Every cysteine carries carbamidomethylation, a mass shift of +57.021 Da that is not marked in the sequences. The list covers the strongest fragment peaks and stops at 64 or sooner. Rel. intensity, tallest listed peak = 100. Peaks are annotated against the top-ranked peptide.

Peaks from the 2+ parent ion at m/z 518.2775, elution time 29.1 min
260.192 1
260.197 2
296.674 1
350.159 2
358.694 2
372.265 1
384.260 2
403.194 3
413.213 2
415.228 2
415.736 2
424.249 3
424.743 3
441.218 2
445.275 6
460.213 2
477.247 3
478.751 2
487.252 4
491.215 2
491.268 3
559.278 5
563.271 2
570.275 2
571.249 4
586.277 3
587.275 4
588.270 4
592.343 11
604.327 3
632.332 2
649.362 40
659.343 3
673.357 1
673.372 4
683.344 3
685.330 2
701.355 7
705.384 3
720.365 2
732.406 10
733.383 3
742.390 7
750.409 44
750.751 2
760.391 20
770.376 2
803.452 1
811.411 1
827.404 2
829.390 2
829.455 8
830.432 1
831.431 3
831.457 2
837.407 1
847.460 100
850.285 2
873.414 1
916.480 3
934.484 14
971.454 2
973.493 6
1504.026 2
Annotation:
- y(8), 847.460
- y(7), 750.409
- y(6), 649.362
- y(9), 934.484
- y(5), 592.343
- y(7)-H2O, 732.406
- y(8)-H2O, 829.455
- y(4), 445.275
- internal-PTGFGQ, 588.270
- y(9)-H2O, 916.480
- internal-PTGF, 403.194
- y(7)-NH3, 733.383
- internal-PTGFG, 460.213
- y(6)-NH3, 632.332
- y(2), 260.197
- y(8)-H2O²⁺, 415.228
- y(5)²⁺, 296.674
- y(8)-NH3, 830.432
Proposed peptide: TSPTGFGQLK - confident
Modifications: none
Monoisotopic mass: 1034.5397 Da
Share of listed intensity explained: 65%
Neutral mass: 1034.540 Da
Order not shown by the fragments: G7-Q8, L9-K10

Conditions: Proteolysis: trypsin. Data were collected on timsTOF Pro.